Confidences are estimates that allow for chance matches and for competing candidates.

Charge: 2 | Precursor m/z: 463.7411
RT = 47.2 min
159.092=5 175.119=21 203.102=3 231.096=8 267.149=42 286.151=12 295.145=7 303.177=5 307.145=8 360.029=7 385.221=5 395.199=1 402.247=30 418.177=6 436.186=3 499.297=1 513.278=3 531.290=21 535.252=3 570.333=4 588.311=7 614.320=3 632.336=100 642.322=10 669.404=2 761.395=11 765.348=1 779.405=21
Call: FFTEVQR, 99%
PTMs: none; Elemental formula: C43H63N11O12; Theoretical neutral mass: 925.4658 Da; Precursor mass error: +2.0 ppm; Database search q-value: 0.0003; Measured neutral mass: 925.468 Da; Stretches of unproven order: none
Assignments:
  175.119 y1
  203.102 internal-TE-28
  231.096 internal-TE
  267.149 a2
  286.151 y2-17
  295.145 b2
  303.177 y2
  385.221 y3-17
  402.247 y3
  513.278 y4-18
  531.290 y4
  632.336 y5
  761.395 y6-18
  779.405 y6

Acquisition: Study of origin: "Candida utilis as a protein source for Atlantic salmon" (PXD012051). The sample was taken from Salmo salar. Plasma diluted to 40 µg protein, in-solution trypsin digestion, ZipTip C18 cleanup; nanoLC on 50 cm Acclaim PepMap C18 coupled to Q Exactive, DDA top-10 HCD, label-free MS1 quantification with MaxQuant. The sample: material: blood plasma. Proteins were digested with trypsin. These spectra were measured on Q Exactive.